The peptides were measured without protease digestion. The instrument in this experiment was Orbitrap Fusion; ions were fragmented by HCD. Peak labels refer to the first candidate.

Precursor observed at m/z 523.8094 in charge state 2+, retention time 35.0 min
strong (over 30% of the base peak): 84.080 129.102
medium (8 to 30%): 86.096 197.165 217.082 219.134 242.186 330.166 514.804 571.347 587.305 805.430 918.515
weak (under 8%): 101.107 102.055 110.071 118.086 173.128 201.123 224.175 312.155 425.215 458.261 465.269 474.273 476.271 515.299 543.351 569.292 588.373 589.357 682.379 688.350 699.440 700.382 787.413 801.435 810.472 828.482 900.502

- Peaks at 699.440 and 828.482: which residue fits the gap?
  gap=129.042; residue=glutamate (E); residue mass=129.043

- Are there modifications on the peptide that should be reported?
  No, nothing to report.

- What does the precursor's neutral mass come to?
  In daltons, 1045.604, from (m/z − 1.00728) × 2.

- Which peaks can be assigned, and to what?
  118.086 (y1); 219.134 (y2); 476.271 (y4); 589.357 (y5); 805.430 (y7); 918.515 (y8); 242.186 (b2); 458.261 (b4); 571.347 (b5); 699.440 (b6); 828.482 (b7); 465.269 (b8^2); 201.123 (y2-H2O); 330.166 (y3-H2O); 700.382 (y6-H2O); 787.413 (y7-H2O); 900.502 (y8-H2O); 224.175 (b2-H2O); 810.472 (b7-H2O); 101.107 (a1); 543.351 (a5); 514.804 (p-H2O^2); 515.299 (p-NH3^2); 217.082 (internal SE); 84.080 (immonium K-NH3); 86.096 (immonium L/I); 102.055 (immonium E)

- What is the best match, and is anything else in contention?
  KLSELKETV (confident, 99%)